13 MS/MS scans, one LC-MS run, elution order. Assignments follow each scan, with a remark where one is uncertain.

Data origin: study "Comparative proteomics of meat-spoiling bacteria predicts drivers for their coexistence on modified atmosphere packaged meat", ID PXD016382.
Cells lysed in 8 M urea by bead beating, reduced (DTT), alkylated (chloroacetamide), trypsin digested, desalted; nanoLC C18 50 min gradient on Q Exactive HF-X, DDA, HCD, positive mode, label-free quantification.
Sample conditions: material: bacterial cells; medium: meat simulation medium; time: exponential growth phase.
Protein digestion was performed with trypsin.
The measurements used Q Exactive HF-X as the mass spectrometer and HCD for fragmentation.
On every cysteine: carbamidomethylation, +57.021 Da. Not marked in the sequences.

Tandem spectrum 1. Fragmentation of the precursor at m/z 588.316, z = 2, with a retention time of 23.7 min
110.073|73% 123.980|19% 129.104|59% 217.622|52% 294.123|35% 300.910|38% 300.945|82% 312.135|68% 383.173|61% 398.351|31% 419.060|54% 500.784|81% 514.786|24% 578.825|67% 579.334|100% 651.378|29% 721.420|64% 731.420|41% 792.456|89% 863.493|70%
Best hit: SSHAAAAPHLGR as its M+1 isotope
Reliability: highly likely
Chemical formula: C49H79N19O15; Stretches of unproven order: A6-R12
Explained peaks: y8 at 792.456; y10++ at 500.784; imm H at 110.073; y9 at 863.493; b3 at 312.135; y7 at 721.420; b4 at 383.173; b3-H2O at 294.123

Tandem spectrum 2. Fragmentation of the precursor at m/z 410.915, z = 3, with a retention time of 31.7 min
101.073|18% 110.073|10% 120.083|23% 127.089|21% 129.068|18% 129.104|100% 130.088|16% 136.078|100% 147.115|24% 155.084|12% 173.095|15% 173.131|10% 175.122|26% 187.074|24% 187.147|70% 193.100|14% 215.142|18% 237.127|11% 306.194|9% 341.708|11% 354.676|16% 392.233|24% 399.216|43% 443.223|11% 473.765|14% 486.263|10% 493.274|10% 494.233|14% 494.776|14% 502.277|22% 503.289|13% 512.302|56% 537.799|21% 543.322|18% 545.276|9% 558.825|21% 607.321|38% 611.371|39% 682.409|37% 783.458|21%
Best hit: LKDELKDLQK as its M+1 isotope
Reliability: highly likely
Chemical formula: C54H96N14O18; Stretches of unproven order: D3-E4, L5-K6, D7-Q9
Explained peaks: y1-H2O at 129.104; y1 at 147.115; y9++ at 558.825; imm Q at 101.073; y1-NH3 at 130.088; y8++ at 494.776; y4 at 503.289; b4 at 486.263

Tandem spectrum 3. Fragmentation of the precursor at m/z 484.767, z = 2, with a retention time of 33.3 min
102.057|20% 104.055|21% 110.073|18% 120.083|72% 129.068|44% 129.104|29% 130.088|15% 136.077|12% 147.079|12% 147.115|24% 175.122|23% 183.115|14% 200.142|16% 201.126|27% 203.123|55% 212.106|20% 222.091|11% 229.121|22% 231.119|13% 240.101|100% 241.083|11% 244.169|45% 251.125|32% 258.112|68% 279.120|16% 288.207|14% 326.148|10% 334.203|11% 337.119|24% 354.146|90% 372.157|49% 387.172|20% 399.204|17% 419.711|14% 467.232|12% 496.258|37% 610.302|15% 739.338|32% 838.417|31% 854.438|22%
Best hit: IDTIQSYK as its M+1 isotope
Reliability: less likely
Explained peaks: a2 at 201.126; y1 at 147.115; b2 at 229.121; y7 at 854.438; y1-NH3 at 130.088; imm Y at 136.077

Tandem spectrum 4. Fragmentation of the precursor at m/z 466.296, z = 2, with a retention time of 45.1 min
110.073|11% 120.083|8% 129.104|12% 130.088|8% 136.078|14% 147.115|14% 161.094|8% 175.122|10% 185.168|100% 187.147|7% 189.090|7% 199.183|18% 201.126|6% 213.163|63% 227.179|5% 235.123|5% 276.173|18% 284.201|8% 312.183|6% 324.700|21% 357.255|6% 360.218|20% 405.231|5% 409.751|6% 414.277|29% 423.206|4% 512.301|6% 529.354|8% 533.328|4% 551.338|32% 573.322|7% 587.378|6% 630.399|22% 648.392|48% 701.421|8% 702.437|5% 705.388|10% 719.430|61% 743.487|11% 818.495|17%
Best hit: LVAPHGPLK
Reliability: almost certain
Chemical formula: C44H74N12O10; Taxon: Brochothrix thermosphacta; Stretches of unproven order: P7-L8
Explained peaks: a2 at 185.168; b2 at 213.163; y7 at 719.430; y6 at 648.392; y5 at 551.338; y4 at 414.277; y6++ at 324.700; y7++ at 360.218; y5++ at 276.173; y8 at 818.495; y1 at 147.115; y1-H2O at 129.104; imm H at 110.073; y1-NH3 at 130.088; b3 at 284.201; y3 at 357.255; y8++ at 409.751; int PH at 235.123; int VAPH at 405.231

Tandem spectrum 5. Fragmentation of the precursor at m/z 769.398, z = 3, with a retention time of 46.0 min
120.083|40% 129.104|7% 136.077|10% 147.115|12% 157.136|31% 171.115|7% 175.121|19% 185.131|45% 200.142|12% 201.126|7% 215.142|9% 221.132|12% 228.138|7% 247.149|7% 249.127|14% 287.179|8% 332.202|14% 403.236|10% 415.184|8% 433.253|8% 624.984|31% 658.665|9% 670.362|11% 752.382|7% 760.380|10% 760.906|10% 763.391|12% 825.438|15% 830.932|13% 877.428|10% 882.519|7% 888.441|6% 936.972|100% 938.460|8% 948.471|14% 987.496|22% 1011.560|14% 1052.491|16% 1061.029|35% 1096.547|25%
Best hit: IAFTPDEEIGRGPEKFDVER as its M+1 isotope
Reliability: highly likely
Chemical formula: C102H157N27O34; Taxon: Brochothrix thermosphacta; Stretches of unproven order: E7-D17, V18-E19
Explained peaks: y16++ at 936.972; b2 at 185.131; imm F at 120.083; y18++ at 1061.029; a2 at 157.136; y19++ at 1096.547; y17++ at 987.496; y1 at 175.121; b3 at 332.202; int FT at 249.127; y14++ at 830.932; p-NH3+++ at 763.391; int FT-CO at 221.132; y3 at 403.236; y17+++ at 658.665; b4 at 433.253; int IG at 171.115; y15++ at 888.441

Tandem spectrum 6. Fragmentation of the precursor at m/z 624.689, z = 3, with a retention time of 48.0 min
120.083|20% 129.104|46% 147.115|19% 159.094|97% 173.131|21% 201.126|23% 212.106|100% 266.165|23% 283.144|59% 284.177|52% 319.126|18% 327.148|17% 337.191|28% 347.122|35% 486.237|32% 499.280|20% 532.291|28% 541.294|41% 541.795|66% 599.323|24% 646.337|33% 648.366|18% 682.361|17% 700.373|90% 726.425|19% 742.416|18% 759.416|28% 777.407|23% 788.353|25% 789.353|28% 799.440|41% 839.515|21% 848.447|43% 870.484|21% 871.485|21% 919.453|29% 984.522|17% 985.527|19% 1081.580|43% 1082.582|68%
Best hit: KLENIQIICLNGAQTR as its M+1 isotope
Reliability: highly likely
Chemical formula: C79H139N25O25S; Taxon: Brochothrix thermosphacta; Stretches of unproven order: K1-Q6, G12-R16
Explained peaks: y6 at 646.337; y8 at 919.453; y5 at 532.291; y7 at 759.416; b7 at 839.515; b6 at 726.425

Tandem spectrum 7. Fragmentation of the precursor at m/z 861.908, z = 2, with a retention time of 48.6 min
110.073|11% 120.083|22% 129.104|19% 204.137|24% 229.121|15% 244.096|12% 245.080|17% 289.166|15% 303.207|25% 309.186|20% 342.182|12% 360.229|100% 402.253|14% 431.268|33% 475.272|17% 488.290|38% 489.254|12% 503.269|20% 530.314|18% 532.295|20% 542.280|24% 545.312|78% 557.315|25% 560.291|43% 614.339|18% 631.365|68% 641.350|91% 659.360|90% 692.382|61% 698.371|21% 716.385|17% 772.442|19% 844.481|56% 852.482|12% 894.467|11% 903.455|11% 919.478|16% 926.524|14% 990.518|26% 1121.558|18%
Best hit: LDENEMAM[Oxidation]IEQLNR as its M+1 isotope
Reliability: highly likely
Chemical formula: C69H116N20O27S2; Taxon: Brochothrix thermosphacta; Stretches of unproven order: L1-D2, E3-E5, N13-R14
Explained peaks: y5-H2O at 641.350; y5 at 659.360; y8 at 990.518; y6 at 772.442; y4 at 530.314; y9 at 1121.558; y7 at 919.478; b2 at 229.121; y2 at 289.166; y8-CH4SO at 926.524; y3 at 402.253

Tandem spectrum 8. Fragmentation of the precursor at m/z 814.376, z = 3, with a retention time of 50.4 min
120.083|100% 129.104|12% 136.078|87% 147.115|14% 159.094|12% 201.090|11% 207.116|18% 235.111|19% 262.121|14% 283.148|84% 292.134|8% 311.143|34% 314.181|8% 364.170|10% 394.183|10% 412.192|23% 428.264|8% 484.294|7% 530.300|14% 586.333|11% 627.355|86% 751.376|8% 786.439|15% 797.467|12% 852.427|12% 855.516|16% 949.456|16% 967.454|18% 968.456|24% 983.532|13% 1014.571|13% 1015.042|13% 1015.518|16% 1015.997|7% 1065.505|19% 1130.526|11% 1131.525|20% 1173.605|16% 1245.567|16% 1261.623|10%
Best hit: YFTMGTNEWHSATTWPPANTK as its M+1 isotope
Reliability: highly likely
Chemical formula: C111H154N28O33S; Stretches of unproven order: Y1-F2, G5-H10, S11-W15, P17-T20
Explained peaks: imm F at 120.083; imm Y at 136.078; y6 at 627.355; a2 at 283.148; b2 at 311.143; b3 at 412.192; y19++ at 1065.505; y17++ at 949.456; y11 at 1173.605; y1 at 147.115; y5 at 530.300; y1-H2O at 129.104; imm W at 159.094; y20-NH3++ at 1130.526; b3-H2O at 394.183; y6++ at 314.181

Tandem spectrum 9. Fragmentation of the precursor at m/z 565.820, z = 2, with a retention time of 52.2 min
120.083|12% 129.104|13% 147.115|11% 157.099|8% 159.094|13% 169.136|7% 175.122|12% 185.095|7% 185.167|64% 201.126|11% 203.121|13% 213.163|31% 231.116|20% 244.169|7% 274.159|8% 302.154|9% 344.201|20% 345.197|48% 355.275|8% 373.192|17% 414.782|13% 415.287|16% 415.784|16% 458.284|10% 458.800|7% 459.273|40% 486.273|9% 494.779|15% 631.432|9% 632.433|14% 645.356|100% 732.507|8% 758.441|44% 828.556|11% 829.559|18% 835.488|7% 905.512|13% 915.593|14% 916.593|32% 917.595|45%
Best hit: AAT[Dehydrated]FIWGAGVR
Reliability: highly likely
Chemical formula: C54H79N15O12; Stretches of unproven order: G7-V10
Explained peaks: y6 at 645.356; a4 at 345.197; y7 at 758.441; y5 at 459.273; int T[Dehydrated]FI at 344.201; b4 at 373.192; y9++ at 494.779; imm W at 159.094; y8 at 905.512; imm F at 120.083; y1 at 175.122; a5 at 458.284; int AT[Dehydrated]F at 302.154; b5 at 486.273

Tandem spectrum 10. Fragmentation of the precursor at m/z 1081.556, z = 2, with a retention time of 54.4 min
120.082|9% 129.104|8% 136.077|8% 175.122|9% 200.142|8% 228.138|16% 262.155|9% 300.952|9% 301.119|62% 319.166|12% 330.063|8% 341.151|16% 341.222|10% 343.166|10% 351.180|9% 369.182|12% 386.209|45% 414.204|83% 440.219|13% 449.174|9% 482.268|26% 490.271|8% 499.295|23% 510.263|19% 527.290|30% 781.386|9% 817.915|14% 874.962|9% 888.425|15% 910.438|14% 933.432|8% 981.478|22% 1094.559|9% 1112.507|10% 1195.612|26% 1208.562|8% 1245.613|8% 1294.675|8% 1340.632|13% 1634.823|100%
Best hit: ADNLLPDQVTLAEQYEVSR as its M+1 isotope
Reliability: almost certain
Chemical formula: C93H149N25O34; Taxon: Brochothrix thermosphacta; Stretches of unproven order: A1-N3, P6-Q8, Q14-Y15, E16-V17
Explained peaks: y14 at 1634.823; b4 at 414.204; b3 at 301.119; a4 at 386.209; b5 at 527.290; y10 at 1195.612; a5 at 499.295; y8 at 981.478; b5-NH3 at 510.263; int NL at 228.138; int PDQ at 341.151; y14++ at 817.915; y7 at 910.438; int PDQV at 440.219; int DNL at 343.166; int NLL at 341.222; y1 at 175.122; y2 at 262.155; y9 at 1094.559; y6 at 781.386; imm Y at 136.077; y4 at 490.271; y11 at 1294.675; int NL-CO at 200.142

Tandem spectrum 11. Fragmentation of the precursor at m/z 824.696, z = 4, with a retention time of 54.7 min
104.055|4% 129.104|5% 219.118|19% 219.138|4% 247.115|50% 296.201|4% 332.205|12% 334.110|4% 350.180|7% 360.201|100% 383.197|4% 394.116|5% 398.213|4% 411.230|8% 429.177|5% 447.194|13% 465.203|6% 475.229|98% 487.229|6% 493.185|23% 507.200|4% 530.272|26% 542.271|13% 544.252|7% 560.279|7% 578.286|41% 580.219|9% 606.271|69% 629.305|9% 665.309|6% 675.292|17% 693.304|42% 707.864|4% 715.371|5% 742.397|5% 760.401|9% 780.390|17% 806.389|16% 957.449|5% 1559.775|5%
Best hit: none found

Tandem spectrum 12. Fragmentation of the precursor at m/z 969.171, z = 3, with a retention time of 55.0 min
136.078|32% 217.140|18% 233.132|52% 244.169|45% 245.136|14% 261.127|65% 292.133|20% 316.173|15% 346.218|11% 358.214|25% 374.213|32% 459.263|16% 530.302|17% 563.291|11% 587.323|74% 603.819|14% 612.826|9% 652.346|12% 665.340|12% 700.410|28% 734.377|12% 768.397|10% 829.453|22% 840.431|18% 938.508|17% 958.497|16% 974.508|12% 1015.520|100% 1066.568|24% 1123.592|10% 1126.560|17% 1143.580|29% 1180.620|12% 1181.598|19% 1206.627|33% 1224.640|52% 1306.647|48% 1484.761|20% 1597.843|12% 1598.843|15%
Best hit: MLALAMHGLQGTPYIYQGEEIGATNPK as its M+2 isotope
Reliability: almost certain
Chemical formula: C129H203N33O39S2; Taxon: Brochothrix thermosphacta; Stretches of unproven order: M1-L2, L4-H7, G8-L9, P13-Y14, P26-K27
Explained peaks: y10 at 1015.520; y6 at 587.323; int PY at 261.127; b12 at 1224.640; int PY-CO at 233.132; y12 at 1306.647; y2 at 244.169; b12-H2O at 1206.627; imm Y at 136.078; int PYI at 374.213; y11 at 1143.580; y7 at 700.410; y3 at 358.214; b10 at 1066.568; y8 at 829.453; b14 at 1484.761; int YQ at 292.133; a2 at 217.140; y15++ at 840.431; b9 at 938.508; y11-NH3 at 1126.560; y5 at 530.302; y9 at 958.497; y4 at 459.263; b15 M+1 at 1598.843; b3 at 316.173; b2 at 245.136; b12-H2O++ at 603.819; b13-H2O++ at 652.346; b15 at 1597.843; b14-NH3++ at 734.377; int PYIYQ at 665.340; y11-H2O++ at 563.291; b11 at 1123.592; b7 at 768.397; b12++ at 612.826

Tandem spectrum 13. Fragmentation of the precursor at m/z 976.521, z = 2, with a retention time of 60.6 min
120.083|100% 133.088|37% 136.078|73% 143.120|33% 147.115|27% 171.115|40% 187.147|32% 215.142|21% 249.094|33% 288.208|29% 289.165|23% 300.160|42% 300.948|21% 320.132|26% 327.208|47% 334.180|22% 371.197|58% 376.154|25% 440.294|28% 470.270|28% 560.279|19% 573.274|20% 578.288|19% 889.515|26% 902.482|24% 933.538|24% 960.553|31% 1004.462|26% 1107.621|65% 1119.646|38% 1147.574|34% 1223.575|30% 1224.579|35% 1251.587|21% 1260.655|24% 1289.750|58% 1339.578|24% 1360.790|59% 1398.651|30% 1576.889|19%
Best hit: LTYAEILNMTDGQVLGGR as its M+1 isotope
Reliability: more likely than not
Explained peaks: imm Y at 136.078; y11 at 1147.574; a2 at 187.147; y9 at 902.482; y12 at 1260.655; y3 at 289.165; b2 at 215.142; b5 at 578.288; b5-H2O at 560.279